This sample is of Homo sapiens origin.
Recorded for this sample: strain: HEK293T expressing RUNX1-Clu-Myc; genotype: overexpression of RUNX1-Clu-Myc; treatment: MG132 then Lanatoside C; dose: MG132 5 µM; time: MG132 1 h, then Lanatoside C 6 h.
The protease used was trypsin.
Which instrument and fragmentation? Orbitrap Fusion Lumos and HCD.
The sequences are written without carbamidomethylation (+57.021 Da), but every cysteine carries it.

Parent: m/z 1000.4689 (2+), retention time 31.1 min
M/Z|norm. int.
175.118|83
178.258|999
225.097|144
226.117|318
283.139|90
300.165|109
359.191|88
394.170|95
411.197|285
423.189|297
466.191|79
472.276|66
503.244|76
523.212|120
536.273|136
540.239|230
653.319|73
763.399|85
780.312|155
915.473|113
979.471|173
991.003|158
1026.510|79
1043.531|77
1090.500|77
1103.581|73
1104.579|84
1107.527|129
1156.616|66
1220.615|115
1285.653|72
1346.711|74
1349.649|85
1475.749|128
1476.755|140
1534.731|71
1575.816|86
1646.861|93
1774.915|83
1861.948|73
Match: [Gln->pyro-Glu]-QEPQGQEIQSENLIM[Oxidation]EK
Chance of being right: 99%
Modified residues: cyclisation to pyroglutamate on the N-terminus and oxidation on M15
Molecular formula: C83H134N22O33S
Precursor mass error: +1.4 ppm
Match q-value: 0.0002
Taxon: Homo sapiens
Measured neutral mass: 1998.923 Da
Residues whose order the peaks leave open: Q1-Q4, S10-E11, N12-L13, M15-K17
Fragment matches: 423.189 y3, 536.273 y4, 763.399 y6, 979.471 y8, 1107.527 y9, 1220.615 y10, 1349.649 y11, 1534.731 y13, 466.191 b4, 523.212 b5, 780.312 b7, 359.191 y3-CH4SO, 472.276 y4-CH4SO, 915.473 y8-CH4SO, 1043.531 y9-CH4SO, 1156.616 y10-CH4SO, 1285.653 y11-CH4SO, 283.139 int(PQG), 411.197 int(PQGQ), 540.239 int(PQGQE), 653.319 int(PQGQEI)